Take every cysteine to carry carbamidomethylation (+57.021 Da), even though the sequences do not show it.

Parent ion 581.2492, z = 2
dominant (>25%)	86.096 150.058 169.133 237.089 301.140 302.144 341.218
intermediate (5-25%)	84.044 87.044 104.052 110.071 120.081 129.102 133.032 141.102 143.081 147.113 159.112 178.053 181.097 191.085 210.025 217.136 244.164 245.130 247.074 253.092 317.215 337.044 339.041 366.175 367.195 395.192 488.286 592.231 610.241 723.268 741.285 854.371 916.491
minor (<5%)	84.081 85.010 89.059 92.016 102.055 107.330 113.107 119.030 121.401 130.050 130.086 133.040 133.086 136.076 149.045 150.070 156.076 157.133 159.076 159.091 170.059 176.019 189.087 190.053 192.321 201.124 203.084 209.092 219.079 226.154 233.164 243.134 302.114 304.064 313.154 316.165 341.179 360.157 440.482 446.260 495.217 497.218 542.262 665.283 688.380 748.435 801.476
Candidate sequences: {"EDLHDMLASM": "99%"}
PTMs: none; Monoisotopic mass: 1160.4842 Da; Cleavages seen: 6 of 9; Observed mass: 1160.484 Da; Peptide ends: one end was not made by the enzyme
Annotated peaks: y1 (150.058); imm(L/I) (86.096); y2 (237.089); b5-H2O (592.231); imm(M) (104.052); imm(H) (110.071); b6 (741.285); b5 (610.241); internal DLH (366.175); b7 (854.371); b6-H2O (723.268); imm(E-H2O) (84.044); internal DML (360.157); y2-H2O (219.079); b4 (495.217); a1 (102.055); internal LHDM (497.218)

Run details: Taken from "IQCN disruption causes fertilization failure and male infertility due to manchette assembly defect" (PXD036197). Sample from Mus musculus. Digestion of the proteins employed trypsin. Tandem mass spectra were obtained on Q Exactive HF. Processing: isotope clusters collapsed and converted to charge 1; other peaks left as measured.